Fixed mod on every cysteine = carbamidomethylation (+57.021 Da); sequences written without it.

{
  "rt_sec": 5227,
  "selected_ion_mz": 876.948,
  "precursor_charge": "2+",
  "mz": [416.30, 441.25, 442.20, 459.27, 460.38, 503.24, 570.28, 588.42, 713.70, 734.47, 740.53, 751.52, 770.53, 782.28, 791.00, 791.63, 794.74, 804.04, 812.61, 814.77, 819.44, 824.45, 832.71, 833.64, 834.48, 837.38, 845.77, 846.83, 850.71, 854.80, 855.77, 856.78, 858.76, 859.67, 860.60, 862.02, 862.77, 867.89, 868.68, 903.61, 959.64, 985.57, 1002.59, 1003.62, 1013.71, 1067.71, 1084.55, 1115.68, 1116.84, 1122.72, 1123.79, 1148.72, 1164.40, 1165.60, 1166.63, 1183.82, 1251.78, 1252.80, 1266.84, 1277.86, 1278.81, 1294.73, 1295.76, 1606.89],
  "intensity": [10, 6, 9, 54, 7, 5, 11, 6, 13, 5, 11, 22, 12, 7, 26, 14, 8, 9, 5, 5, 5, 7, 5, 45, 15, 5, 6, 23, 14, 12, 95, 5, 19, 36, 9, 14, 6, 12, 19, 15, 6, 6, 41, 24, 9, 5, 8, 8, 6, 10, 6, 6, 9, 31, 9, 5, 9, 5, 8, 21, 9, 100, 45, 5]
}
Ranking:
1. [+43.0058]-EGLARVAYVYEPNTK (medium)
Peak labels: y4 at 459.27 | y5 at 588.42 | y6 at 751.52 | y7 at 850.71 | y8 at 1013.71 | y9 at 1084.55 | y10 at 1183.82 | y14^2 at 791.00 | b5 at 570.28 | b7 at 740.53 | b8 at 903.61 | b9 at 1002.59 | b10 at 1165.60 | b11 at 1294.73 | b14 at 1606.89 | b14^2 at 804.04 | y4-H2O at 441.25 | y4-NH3 at 442.20 | y6-NH3 at 734.47 | y9-NH3 at 1067.71 | b9-NH3 at 985.57 | b10-NH3 at 1148.72 | precursor-H2O^2 at 867.89 | y4 iso1 at 460.38 | b9 iso1 at 1003.62 | b10 iso1 at 1166.63 | b11 iso1 at 1295.76

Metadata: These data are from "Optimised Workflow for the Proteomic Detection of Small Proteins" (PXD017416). The sample material stems from Bacillus subtilis subsp. subtilis str. 168. Recorded for this sample: strain: 168 trp+; material: cells; extract: Lys-C digest; method: LTQ Orbitrap Elite, CID. Note that fragmentation was by CID. Fragments were measured at unit resolution, so match them within 0.5 m/z.